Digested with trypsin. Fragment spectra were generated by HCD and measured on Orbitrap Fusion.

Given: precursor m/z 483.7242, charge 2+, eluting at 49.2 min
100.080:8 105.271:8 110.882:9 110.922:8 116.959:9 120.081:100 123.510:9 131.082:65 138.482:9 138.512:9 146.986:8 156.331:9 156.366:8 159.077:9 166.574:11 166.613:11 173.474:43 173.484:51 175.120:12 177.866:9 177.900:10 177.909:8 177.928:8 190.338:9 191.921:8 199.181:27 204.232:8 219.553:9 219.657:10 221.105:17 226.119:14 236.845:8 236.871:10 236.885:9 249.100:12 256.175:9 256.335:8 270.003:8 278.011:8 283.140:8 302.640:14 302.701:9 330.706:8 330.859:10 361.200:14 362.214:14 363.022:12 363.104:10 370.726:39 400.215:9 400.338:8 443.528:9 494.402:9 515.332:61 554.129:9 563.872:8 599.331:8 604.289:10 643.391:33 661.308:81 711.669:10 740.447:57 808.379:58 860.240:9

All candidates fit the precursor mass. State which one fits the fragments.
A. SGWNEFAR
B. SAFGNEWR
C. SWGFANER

B fits best.

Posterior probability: 0.99
Marked peaks: imm(F) (120.08) | y5 (661.31) | a2 (131.08) | y6 (808.38) | y2 (361.20) | y1 (175.12) | y4 (604.29) | b2 (159.08)